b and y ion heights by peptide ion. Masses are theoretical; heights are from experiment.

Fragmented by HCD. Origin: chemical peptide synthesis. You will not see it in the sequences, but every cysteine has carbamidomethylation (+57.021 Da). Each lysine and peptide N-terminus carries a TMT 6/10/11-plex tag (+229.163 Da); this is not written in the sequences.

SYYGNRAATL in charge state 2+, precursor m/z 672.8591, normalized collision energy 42
<pre>
mass=132.102;height=161 <y1>
mass=233.150;height=500 <y2>
mass=304.187;height=16 <y3>
mass=317.202;height=854 <b1>
mass=480.266;height=999 <b2>
mass=485.751;height=548 <b6²⁺>
mass=521.269;height=113 <b7²⁺>
mass=531.325;height=97 <y5>
mass=556.788;height=145 <b8²⁺>
mass=607.312;height=177 <b9²⁺>
mass=643.329;height=902 <b3>
mass=645.368;height=48 <y6>
mass=700.350;height=612 <b4>
mass=702.389;height=193 <y7>
mass=814.393;height=354 <b5>
mass=865.453;height=242 <y8>
mass=1028.516;height=210 <y9>
</pre>

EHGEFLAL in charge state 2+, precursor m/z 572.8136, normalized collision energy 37
<pre>
mass=132.102;height=80 <y1>
mass=203.139;height=100 <y2>
mass=341.672;height=999 <b4²⁺>
mass=359.213;height=60 <b1>
mass=415.206;height=889 <b5²⁺>
mass=471.748;height=60 <b6²⁺>
mass=496.272;height=110 <b2>
mass=507.266;height=10 <b7²⁺>
mass=553.293;height=60 <b3>
mass=682.336;height=450 <b4>
mass=829.404;height=280 <b5>
mass=942.488;height=40 <b6>
mass=1013.525;height=20 <b7>
</pre>

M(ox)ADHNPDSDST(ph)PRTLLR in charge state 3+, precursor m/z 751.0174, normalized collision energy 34
<pre>
mass=175.119;height=330 <y1>
mass=288.203;height=70 <y2>
mass=350.668;height=50 <b4²⁺>
mass=377.206;height=20 <b1>
mass=378.248;height=999 <y6²⁺>
mass=401.287;height=30 <y3>
mass=407.689;height=80 <b5²⁺>
mass=502.335;height=40 <y4>
mass=512.271;height=30 <y8²⁺>
mass=513.729;height=20 <b7²⁺>
mass=563.270;height=90 <b3>
mass=613.300;height=60 <y10²⁺>
mass=700.329;height=50 <b4>
mass=755.489;height=50 <y6>
mass=814.372;height=50 <b5>
mass=1228.510;height=10 <b9>
</pre>

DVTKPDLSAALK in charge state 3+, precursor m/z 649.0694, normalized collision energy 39
<pre>
mass=345.197;height=328 <b1>
mass=376.276;height=514 <y1>
mass=416.279;height=86 <y6²⁺>
mass=444.266;height=128 <b2>
mass=451.789;height=200 <b4²⁺>
mass=489.360;height=185 <y2>
mass=500.316;height=14 <b5²⁺>
mass=545.313;height=86 <b3>
mass=557.829;height=999 <b6²⁺>
mass=560.397;height=143 <y3>
mass=631.434;height=114 <y4>
mass=657.887;height=100 <b8²⁺>
mass=693.406;height=114 <b9²⁺>
mass=700.948;height=43 <y9²⁺>
mass=718.466;height=143 <y5>
mass=728.924;height=128 <b10²⁺>
mass=751.471;height=43 <y10²⁺>
mass=785.466;height=43 <b11²⁺>
mass=801.006;height=57 <y11²⁺>
mass=831.550;height=271 <y6>
mass=902.571;height=29 <b4>
mass=946.577;height=14 <y7>
mass=1043.630;height=185 <y8>
mass=1114.651;height=29 <b6>
</pre>

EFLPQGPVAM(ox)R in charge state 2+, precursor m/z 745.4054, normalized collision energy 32
<pre>
mass=175.119;height=290 <y1>
mass=359.213;height=599 <b1>
mass=393.191;height=10 <y3>
mass=436.226;height=20 <y8²⁺>
mass=506.281;height=749 <b2>
mass=589.313;height=20 <y5>
mass=619.365;height=999 <b3>
mass=646.334;height=30 <y6>
mass=716.418;height=30 <b4>
mass=774.393;height=10 <y7>
mass=844.477;height=180 <b5>
mass=871.445;height=160 <y8>
mass=901.498;height=210 <b6>
mass=984.530;height=30 <y9>
mass=998.551;height=10 <b7>
mass=1097.619;height=60 <b8>
mass=1131.598;height=30 <y10>
mass=1168.656;height=50 <b9>
</pre>